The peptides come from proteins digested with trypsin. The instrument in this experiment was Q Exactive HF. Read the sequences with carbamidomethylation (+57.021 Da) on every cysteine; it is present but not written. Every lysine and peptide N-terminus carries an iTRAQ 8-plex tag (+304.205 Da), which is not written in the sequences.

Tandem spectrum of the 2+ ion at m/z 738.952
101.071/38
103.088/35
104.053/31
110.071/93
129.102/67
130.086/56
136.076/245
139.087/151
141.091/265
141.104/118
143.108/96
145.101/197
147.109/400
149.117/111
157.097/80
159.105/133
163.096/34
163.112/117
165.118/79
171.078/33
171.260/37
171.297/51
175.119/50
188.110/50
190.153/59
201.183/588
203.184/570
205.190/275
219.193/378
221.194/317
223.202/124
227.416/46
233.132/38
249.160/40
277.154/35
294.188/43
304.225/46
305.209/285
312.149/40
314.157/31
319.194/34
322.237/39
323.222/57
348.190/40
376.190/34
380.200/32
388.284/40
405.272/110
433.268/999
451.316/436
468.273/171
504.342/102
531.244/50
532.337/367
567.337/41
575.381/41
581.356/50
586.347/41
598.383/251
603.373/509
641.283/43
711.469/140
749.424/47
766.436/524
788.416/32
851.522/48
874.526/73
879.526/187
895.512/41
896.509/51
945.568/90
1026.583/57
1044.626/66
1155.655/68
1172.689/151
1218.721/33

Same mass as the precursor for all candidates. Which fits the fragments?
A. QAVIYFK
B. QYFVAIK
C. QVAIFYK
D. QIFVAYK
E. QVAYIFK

Choice E (QVAYIFK). Matched ions (b and y): 8 for A, 4 for B, 8 for C, 4 for D and 12 for E.

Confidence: 99%
Explained peaks:
y1 451.32
y2 598.38
y3 711.47
y4 874.53
y5 945.57
y6 1044.63
b1 433.27
b2 532.34
b3 603.37
b4 766.44
b5 879.53
b6 1026.58
y2-NH3 581.36
b3-NH3 586.35
a1 405.27
a2 504.34
a3 575.38
a5 851.52
internal YI-CO 249.16
internal YI 277.15
internal AYI 348.19
Q immonium 101.07
Y immonium 136.08
whole tag 305.21